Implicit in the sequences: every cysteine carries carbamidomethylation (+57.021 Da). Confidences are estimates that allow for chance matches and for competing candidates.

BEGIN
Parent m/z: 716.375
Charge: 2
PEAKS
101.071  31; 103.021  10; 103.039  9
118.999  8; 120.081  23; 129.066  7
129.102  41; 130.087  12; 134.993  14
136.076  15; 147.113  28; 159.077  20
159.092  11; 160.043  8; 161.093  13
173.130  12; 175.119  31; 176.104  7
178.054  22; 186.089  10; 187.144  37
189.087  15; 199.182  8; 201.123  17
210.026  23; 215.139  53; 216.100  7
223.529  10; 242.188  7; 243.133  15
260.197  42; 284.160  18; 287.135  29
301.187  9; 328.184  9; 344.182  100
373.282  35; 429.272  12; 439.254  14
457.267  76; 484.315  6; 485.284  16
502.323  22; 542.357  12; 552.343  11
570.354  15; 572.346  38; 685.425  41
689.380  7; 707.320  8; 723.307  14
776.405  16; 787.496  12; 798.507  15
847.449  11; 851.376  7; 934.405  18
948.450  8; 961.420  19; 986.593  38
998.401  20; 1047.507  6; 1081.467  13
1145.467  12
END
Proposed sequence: LSLAVENSDSLQR, 90%
Molecular formula: C59H102N18O23 | Bonds covered: 4 of 12 | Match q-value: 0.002 | Protein match: Conserved oligomeric Golgi complex subunit 3 (COG3, P40094) | Protein positions: 41-53 | Taxon: Saccharomyces cerevisiae
Assigned peaks:
101.071 imm. Q
173.130 a2
175.119 y1
201.123 b2
484.315 b5
485.284 y4-H2O
948.450 y8
1047.507 y9

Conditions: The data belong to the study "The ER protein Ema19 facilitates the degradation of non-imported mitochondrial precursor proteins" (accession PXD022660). The study covers Chlamydomonas reinhardtii and Saccharomyces cerevisiae. Conditions of this sample: material: cell lysate; medium: full medium with 2% glucose; extract: GFP-Trap co-immunoprecipitation, on-bead tryptic digest. The digesting enzyme was trypsin. Instrument used: Q Exactive HF. These are deconvoluted peaks, so an ion of higher charge, the precursor included, can appear at its 1+ m/z.